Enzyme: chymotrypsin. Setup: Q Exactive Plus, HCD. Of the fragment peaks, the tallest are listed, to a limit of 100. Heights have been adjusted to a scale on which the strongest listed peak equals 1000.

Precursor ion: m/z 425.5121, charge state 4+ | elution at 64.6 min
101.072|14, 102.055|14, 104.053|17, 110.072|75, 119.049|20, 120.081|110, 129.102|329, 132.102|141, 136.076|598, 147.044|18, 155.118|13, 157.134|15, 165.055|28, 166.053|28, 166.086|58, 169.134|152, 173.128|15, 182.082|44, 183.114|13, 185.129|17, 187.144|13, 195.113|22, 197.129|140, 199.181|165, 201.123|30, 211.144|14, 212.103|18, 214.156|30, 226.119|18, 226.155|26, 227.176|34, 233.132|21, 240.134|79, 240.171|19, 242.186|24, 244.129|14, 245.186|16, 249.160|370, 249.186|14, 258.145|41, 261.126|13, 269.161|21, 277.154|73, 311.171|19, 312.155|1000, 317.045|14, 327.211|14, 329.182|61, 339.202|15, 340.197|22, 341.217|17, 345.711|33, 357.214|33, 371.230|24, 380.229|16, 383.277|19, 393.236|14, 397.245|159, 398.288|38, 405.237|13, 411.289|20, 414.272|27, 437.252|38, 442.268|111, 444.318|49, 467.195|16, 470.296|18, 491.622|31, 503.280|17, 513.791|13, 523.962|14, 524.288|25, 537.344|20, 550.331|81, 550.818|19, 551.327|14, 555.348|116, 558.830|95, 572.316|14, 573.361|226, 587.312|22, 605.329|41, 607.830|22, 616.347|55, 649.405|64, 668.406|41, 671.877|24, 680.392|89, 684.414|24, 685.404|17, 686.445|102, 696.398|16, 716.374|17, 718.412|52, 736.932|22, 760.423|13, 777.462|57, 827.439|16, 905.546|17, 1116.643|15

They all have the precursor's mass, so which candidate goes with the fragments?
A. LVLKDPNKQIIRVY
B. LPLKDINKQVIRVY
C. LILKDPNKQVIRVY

Answer: C, LILKDPNKQVIRVY. Ion types: b and y; matched: 3 for A, 7 for B and 13 for C.

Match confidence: confident, 99%
Ions assigned: Imm-Q 101.07 | Imm-Y 136.08 | y1 182.08 | a2 199.18 | b2 227.18 | int(PNK) 340.20 | int(QVI) 341.22 | int(LKD) 357.21 | y3 437.25 | int(ILKD) 470.30 | y12^3 491.62 | y4 550.33 | y9^2 558.83 | y10-17^2 607.83 | y10^2 616.35 | y5 649.41 | y11-17^2 671.88 | y11^2 680.39 | y12^2 736.93 | y6 777.46 | y7 905.55 | y9 1116.64